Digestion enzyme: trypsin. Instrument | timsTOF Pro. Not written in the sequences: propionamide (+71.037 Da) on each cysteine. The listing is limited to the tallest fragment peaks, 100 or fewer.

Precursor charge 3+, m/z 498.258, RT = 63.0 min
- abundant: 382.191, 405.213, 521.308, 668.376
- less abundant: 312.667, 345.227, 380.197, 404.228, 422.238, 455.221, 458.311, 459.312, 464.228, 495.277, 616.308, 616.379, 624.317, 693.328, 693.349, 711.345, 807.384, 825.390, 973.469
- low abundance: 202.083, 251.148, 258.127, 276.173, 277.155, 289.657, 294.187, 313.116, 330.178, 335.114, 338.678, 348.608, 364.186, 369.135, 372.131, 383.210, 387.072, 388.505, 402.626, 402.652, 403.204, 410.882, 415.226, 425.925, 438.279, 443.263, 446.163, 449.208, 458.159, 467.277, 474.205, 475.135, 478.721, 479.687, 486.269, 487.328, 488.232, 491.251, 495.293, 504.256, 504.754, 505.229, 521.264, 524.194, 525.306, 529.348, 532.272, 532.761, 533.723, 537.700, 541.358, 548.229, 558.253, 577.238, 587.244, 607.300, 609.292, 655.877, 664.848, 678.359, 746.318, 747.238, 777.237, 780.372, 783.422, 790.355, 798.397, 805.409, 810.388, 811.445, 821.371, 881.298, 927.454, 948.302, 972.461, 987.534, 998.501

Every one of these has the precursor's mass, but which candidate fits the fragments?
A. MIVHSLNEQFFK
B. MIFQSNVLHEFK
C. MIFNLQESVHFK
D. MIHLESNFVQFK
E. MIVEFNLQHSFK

Answer: D
Match counts for b and y ions: 0 for A, 1 for B, 1 for C, 11 for D and 0 for E.

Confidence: firm
Peak identities: 422.238 -> y3, 521.308 -> y4, 668.376 -> y5, 998.501 -> y8, 382.191 -> b3, 495.277 -> b4, 624.317 -> b5, 312.667 -> b5^2, 711.345 -> b6, 825.390 -> b7, 972.461 -> b8, 276.173 -> y2-H2O, 277.155 -> y2-NH3, 404.228 -> y3-H2O, 405.213 -> y3-NH3, 616.308 -> y10-NH3^2, 364.186 -> b3-H2O, 693.328 -> b6-H2O, 807.384 -> b7-H2O, 467.277 -> a4, 202.083 -> int SN, 251.148 -> int IH